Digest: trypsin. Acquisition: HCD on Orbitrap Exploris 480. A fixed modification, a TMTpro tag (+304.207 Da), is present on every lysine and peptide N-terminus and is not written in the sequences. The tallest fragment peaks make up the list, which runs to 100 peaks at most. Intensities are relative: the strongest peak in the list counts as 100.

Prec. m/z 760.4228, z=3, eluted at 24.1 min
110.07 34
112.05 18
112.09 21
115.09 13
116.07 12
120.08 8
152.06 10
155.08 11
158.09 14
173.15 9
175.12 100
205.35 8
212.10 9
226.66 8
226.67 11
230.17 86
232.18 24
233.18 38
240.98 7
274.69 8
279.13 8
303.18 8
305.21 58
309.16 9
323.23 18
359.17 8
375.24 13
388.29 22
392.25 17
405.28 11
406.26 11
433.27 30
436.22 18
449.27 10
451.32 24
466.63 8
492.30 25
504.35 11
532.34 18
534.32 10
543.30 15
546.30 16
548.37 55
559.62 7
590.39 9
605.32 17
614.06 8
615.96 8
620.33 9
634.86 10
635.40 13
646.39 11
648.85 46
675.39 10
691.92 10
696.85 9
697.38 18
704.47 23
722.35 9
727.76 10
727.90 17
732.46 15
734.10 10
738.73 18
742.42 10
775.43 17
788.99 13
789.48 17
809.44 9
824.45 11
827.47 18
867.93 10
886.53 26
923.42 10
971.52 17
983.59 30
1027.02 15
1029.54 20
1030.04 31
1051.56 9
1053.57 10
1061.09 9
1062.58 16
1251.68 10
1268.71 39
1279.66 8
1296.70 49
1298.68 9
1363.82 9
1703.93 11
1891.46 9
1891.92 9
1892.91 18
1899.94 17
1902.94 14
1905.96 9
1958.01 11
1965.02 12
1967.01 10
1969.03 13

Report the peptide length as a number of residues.
The peptide has 17 residues.

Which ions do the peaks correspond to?
y1 at 451.32 | y2 at 548.37 | y2^2 at 274.69 | y3 at 635.40 | y4 at 732.46 | y5 at 789.48 | y6 at 886.53 | y7 at 983.59 | y7^2 at 492.30 | b1 at 406.26 | b2 at 534.32 | b8^2 at 543.30 | b10 at 1296.70 | b10^2 at 648.85 | b11^2 at 697.38 | b7-NH3 at 971.52 | a10 at 1268.71 | PGG internal at 212.10 | PPN internal at 309.16 | PPGPS internal at 436.22 | Imm-R-NH3 at 112.09 | whole tag at 305.21

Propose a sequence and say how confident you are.
TQSRPGGPPNPPGPSPK
ID confidence: secure, 99%
Next best: none found

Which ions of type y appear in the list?
y1, y2, y3, y4, y5, y6 and y7.